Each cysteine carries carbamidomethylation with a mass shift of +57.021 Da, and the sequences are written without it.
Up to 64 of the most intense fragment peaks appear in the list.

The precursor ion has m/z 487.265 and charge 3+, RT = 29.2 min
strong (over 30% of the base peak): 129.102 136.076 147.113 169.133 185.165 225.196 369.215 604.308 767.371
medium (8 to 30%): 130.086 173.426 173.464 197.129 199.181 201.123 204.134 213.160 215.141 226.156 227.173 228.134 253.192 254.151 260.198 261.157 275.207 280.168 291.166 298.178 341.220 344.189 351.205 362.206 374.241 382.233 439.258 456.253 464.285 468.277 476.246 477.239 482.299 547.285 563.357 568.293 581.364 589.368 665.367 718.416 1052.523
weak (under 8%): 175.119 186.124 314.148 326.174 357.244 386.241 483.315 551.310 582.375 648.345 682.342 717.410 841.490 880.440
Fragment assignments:
m/z 129.102: y1-H2O
m/z 130.086: y1-NH3
m/z 147.113: y1
m/z 225.196: a2
m/z 253.192: b2
m/z 275.207: y2
m/z 382.233: b3
m/z 386.241: y3-H2O
m/z 439.258: b4
m/z 551.310: y4
m/z 568.293: b5
m/z 604.308: y10^2
m/z 648.345: y5-NH3
m/z 665.367: y5
m/z 682.342: b6
Sequence: (+26)-LLEGENINFEKK (confidence 85%)
Backbone bonds with an ion: 9 of 11

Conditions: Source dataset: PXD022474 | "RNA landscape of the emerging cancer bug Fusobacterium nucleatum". Sample: Fusobacterium nucleatum subsp. nucleatum ATCC 23726. The sample: strain: ATCC 23726. Digestion of the proteins employed trypsin. MS/MS on Orbitrap Fusion, fragmentation by HCD.